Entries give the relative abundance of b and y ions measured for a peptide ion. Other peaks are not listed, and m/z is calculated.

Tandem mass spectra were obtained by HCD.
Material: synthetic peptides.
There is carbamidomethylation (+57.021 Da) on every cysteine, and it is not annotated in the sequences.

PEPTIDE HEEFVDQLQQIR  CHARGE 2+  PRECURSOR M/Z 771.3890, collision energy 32
```
1) 175.119=296 y1
2) 267.109=999 b2
3) 396.151=227 b3
4) 543.220=251 b4
5) 657.404=207 y5
6) 785.463=684 y6
7) 900.490=476 y7
8) 999.558=309 y8
9) 1146.627=508 y9
10) 1275.669=921 y10
11) 1404.712=724 y11
```

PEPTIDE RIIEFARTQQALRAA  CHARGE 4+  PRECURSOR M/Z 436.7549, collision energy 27
```
1) 161.092=49 y2
2) 251.161=23 y5^2
3) 256.663=68 b4^2
4) 270.192=520 b2
5) 317.193=146 y3
6) 383.277=935 b3
7) 415.235=26 b10^3
8) 430.277=928 y4
9) 443.767=51 b7^2
10) 494.290=99 b8^2
11) 501.314=736 y5
12) 507.794=169 y9^2
13) 512.319=836 b4
14) 543.312=849 y10^2
15) 558.320=823 b9^2
16) 616.847=999 y11^2
17) 622.349=519 b10^2
18) 629.373=147 y6
19) 657.867=48 b11^2
20) 659.388=137 b5
21) 681.368=195 y12^2
22) 730.425=37 b6
```

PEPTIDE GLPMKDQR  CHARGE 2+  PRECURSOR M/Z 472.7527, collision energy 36
```
1) 171.113=41 b2
2) 175.119=94 y1
3) 268.166=20 b3
4) 273.653=21 y4^2
5) 303.178=999 y2
6) 339.174=47 y5^2
7) 387.700=383 y6^2
8) 418.204=109 y3
9) 444.242=3 y7^2
10) 546.299=441 y4
11) 642.328=16 b6
12) 677.340=500 y5
13) 774.393=465 y6
```

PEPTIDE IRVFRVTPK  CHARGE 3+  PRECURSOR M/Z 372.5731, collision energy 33
```
1) 147.113=285 y1
2) 244.166=125 y2
3) 270.192=115 b2
4) 336.719=954 b5^2
5) 345.213=32 y3
6) 369.261=55 b3
7) 386.253=214 b6^2
8) 436.777=999 b7^2
9) 485.303=35 b8^2
10) 516.329=84 b4
```

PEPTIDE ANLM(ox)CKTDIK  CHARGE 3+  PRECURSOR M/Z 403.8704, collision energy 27
```
1) 147.113=357 y1
2) 186.087=245 b2
3) 260.197=999 y2
4) 299.171=29 b3
5) 375.224=41 y3
6) 382.702=63 y6^2
7) 446.207=8 b4
8) 456.220=223 y7^2
9) 475.707=11 b8^2
10) 476.271=107 y4
11) 512.762=430 y8^2
12) 569.783=334 y9^2
13) 604.366=39 y5
14) 764.397=158 y6
15) 911.432=82 y7
```

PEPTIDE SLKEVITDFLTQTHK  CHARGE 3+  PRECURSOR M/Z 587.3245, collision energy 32
```
1) 147.113=299 y1
2) 201.123=370 b2
3) 284.172=150 y2
4) 307.666=68 y5^2
5) 364.208=115 y6^2
6) 385.219=173 y3
7) 386.234=61 b7^2
8) 437.743=184 y7^2
9) 443.748=131 b8^2
10) 458.261=149 b4
11) 495.256=138 y8^2
12) 513.278=186 y4
13) 545.780=84 y9^2
14) 557.329=377 b5
15) 614.326=999 y5
16) 651.856=68 y11^2
17) 670.413=205 b6
18) 716.378=135 y12^2
19) 727.410=413 y6
20) 780.425=246 y13^2
21) 807.430=79 b14^2
22) 836.967=159 y14^2
23) 874.478=240 y7
24) 886.488=331 b8
25) 989.505=159 y8
26) 1033.556=119 b9
27) 1090.553=103 y9
```

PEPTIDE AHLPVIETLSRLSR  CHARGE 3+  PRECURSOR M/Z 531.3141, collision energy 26
```
1) 175.119=6 y1
2) 209.103=261 b2
3) 322.187=256 b3
4) 375.235=2 y3
5) 416.754=13 y7^2
6) 481.275=2 y8^2
7) 537.817=6 y9^2
8) 587.351=7 y10^2
9) 635.878=999 y11^2
10) 692.420=458 y12^2
11) 760.435=5 b7
12) 760.949=5 y13^2
```

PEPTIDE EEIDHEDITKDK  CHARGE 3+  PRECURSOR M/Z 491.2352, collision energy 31
```
1) 147.113=548 y1
2) 246.145=119 y4^2
3) 259.092=109 b2
4) 262.140=301 y2
5) 302.687=125 y5^2
6) 390.235=170 y3
7) 424.722=43 y7^2
8) 493.251=653 y8^2
9) 550.765=999 y9^2
10) 604.366=85 y5
11) 607.307=683 y10^2
12) 671.828=126 y11^2
13) 719.393=133 y6
14) 848.436=149 y7
```

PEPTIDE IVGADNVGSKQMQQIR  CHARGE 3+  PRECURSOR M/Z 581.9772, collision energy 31
```
1) 175.119=72 y1
2) 213.160=151 b2
3) 270.181=26 b3
4) 288.203=17 y2
5) 416.262=29 y3
6) 509.777=9 y8^2
7) 538.287=57 y9^2
8) 544.320=33 y4
9) 570.288=3 b6
10) 587.822=47 y10^2
11) 644.843=91 y11^2
12) 675.361=50 y5
13) 702.357=77 y12^2
14) 726.378=3 b8
15) 737.875=43 y13^2
16) 766.386=999 y14^2
17) 803.419=73 y6
18) 815.920=242 y15^2
19) 931.514=26 y7
20) 1018.546=22 y8
21) 1075.568=141 y9
22) 1174.636=14 y10
```

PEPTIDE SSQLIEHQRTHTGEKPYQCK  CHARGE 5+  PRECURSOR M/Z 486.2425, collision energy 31
```
1) 147.113=383 y1
2) 175.071=595 b2
3) 303.130=99 b3
4) 307.143=284 y2
5) 348.163=916 y5^2
6) 370.846=121 y9^3
7) 412.210=83 y6^2
8) 416.214=127 b4
9) 435.202=132 y3
10) 476.731=289 y7^2
11) 505.242=142 y8^2
12) 544.935=358 y13^3
13) 555.766=453 y9^2
14) 590.622=775 y14^3
15) 598.265=249 y4
16) 633.636=967 y15^3
17) 659.337=254 b11^2
18) 671.330=999 y16^3
19) 695.318=817 y5
20) 709.025=955 y17^3
21) 885.429=119 y14^2
```

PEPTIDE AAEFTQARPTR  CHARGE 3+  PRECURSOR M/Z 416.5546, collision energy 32
```
1) 143.081=221 b2
2) 175.119=120 y1
3) 265.164=11 y4^2
4) 272.124=25 b3
5) 276.167=5 y2
6) 300.682=52 y5^2
7) 364.712=87 y6^2
8) 373.219=133 y3
9) 415.236=274 y7^2
10) 488.770=765 y8^2
11) 529.320=5 y4
12) 537.272=3 b10^2
13) 553.291=999 y9^2
14) 588.810=374 y10^2
15) 600.358=10 y5
16) 728.416=7 y6
17) 829.464=10 y7
```

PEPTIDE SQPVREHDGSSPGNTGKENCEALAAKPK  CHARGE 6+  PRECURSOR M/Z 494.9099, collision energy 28
```
1) 147.113=278 y1
2) 216.098=597 b2
3) 244.166=374 y2
4) 257.671=165 y5^2
5) 314.213=156 y6^2
6) 349.732=81 y7^2
7) 372.261=82 y3
8) 443.298=407 y4
9) 472.582=98 y13^3
10) 475.228=286 b8^2
11) 483.555=100 b14^3
12) 503.739=152 b9^2
13) 506.264=171 y14^3
14) 514.335=943 y5
15) 517.238=83 b15^3
16) 544.279=145 y15^3
17) 547.255=483 b10^2
18) 563.286=75 y16^3
19) 590.771=999 b11^2
20) 595.637=118 y17^3
21) 615.811=323 y11^2
22) 627.419=473 y6
23) 667.808=406 b13^2
24) 698.456=290 y7
25) 724.829=129 b14^2
```